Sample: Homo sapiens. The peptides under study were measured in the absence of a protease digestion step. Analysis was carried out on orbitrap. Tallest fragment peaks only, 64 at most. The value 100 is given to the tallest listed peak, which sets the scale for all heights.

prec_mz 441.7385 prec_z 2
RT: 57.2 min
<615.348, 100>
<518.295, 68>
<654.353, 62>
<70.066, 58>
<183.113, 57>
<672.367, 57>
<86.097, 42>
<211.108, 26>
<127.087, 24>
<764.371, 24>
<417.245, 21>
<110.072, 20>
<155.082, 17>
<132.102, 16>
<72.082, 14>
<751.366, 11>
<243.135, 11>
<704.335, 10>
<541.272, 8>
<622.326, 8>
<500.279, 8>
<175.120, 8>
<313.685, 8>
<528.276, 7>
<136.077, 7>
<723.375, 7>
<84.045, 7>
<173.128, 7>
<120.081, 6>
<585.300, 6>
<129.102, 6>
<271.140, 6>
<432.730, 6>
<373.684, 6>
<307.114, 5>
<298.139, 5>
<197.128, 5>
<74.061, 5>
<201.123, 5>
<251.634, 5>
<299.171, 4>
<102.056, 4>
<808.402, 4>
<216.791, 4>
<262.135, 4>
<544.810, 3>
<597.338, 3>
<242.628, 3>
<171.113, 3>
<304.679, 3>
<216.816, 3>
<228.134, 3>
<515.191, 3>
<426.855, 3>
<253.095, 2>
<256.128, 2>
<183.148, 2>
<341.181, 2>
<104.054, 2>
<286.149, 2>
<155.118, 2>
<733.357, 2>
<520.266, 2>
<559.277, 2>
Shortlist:
1) (pyro)-QVGPTREL (0.99)
Chemical formula: C38H63N11O13 | Calculated monoisotopic mass: 881.4607 Da | Intensity explained: 76% | From protein: Translation initiation factor eIF2B subunit delta (EIF2B4, Q9UI10) | Precursor neutral mass: 881.462 Da
Explained peaks:
y1: 132.10
y3: 417.25
y4: 518.30
y5: 615.35
y6: 672.37
b2: 211.11
b6: 622.33
b7: 751.37
y2-H2O: 243.14
y4-H2O: 500.28
y5-H2O: 597.34
y5-H2O++: 299.17
y6-H2O: 654.35
b7-H2O: 733.36
a1: 84.05
a2: 183.11
a7: 723.38
p-H2O++: 432.73
internal GP-CO: 127.09
internal GP: 155.08
internal GPT: 256.13
internal RE: 286.15
Imm-P: 70.07
Imm-V: 72.08
Imm-T: 74.06
Imm-L/I: 86.10
Imm-E: 102.06